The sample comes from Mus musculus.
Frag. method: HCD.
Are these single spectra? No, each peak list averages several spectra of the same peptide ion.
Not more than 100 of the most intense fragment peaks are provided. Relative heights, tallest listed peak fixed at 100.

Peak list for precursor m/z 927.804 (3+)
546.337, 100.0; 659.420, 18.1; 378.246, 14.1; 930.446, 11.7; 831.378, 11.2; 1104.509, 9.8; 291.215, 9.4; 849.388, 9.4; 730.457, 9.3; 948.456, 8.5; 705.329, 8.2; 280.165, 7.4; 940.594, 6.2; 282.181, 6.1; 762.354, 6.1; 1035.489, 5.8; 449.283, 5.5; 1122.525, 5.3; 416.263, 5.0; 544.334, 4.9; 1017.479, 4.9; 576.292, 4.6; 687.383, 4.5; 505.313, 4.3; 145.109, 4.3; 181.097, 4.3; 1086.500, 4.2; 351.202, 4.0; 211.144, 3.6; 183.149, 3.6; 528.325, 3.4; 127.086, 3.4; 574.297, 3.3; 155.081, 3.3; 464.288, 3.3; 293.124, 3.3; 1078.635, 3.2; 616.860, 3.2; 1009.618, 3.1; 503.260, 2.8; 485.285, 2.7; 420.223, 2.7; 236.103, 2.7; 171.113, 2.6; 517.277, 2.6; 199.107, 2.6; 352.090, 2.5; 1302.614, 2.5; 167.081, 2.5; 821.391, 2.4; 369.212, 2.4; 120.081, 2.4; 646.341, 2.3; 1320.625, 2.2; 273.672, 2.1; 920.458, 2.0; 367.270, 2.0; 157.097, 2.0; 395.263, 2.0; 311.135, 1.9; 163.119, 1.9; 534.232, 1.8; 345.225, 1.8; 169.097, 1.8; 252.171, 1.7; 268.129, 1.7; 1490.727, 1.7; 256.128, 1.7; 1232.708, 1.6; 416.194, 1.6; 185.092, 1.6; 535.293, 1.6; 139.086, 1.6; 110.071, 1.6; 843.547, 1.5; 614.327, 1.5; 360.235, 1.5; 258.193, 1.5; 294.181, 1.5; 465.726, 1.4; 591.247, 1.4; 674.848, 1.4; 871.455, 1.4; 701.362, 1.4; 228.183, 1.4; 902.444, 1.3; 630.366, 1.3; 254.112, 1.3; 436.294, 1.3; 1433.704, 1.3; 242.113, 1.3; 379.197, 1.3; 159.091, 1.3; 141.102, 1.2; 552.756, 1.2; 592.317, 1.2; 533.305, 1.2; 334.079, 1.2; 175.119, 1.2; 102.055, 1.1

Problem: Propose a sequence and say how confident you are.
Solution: {"(itraq4)-LSAC(cam)EGSVSSPTLGPSS(ph)PLAIPASK(itraq4)": 0.90, "(itraq4)-LSAC(cam)EGSVSSPTLGPS(ph)SPLAIPASK(itraq4)": 0.10}

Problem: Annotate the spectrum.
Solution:
ion	m/z
y1 +K(itraq4)	291.215
y2 +S	378.246
y3 +A	449.283
y4 +P	546.337
y4++	273.672
y5 +I	659.420
y6 +A	730.457
y7 +L	843.547
y8 +P	940.594
y11++ +PSS(ph)	646.341
y12++ +G	674.848
b1 +(itraq4)-L	258.193
b2 +S	345.225
b3 +A	416.263
b4 +C(cam)	576.292
b5 +E	705.329
b6 +G	762.354
b7 +S	849.388
b8 +V	948.456
b9 +S	1035.489
b10 +S	1122.525
b12 +PT	1320.625
b13 +L	1433.704
b14 +G	1490.727
y2-H2O	360.235
y4-H2O	528.325
y9-H3PO4	1009.618
y9-H3PO4++	505.313
b7-H2O	831.378
b8-H2O	930.446
b9-H2O	1017.479
b10-H2O	1104.509
b12-H2O	1302.614
a7	821.391
a8	920.458
internal-GP-CO	127.086
internal-PA-CO	141.102
internal-GP	155.081
internal-SP-CO	157.097
internal-SP-H2O	167.081
internal-PA	169.097
internal-LG	171.113
internal-PT-H2O	181.097
internal-PL-CO	183.149
internal-SP	185.092
internal-PT	199.107
internal-PL	211.144
internal-GPS	242.113
internal-PAS	256.128
internal-PLA	282.181
internal-PSS(ph)-H2O	334.079
internal-PSS(ph)	352.090
internal-PTLG	369.212
internal-PLAI	395.263
immonium E	102.055
cleaved tag	145.109

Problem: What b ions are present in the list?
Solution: b1, b2, b3, b4, b5, b6, b7, b8, b9, b10, b12, b13 and b14.

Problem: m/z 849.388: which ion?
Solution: m/z 849.388 is due to b7, that is, the first 7 residues (LSACEGS), charge 1+.

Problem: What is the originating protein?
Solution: TBC1 domain family member 2B (Tbc1d2b, Q3U0J8), residues 459 to 483.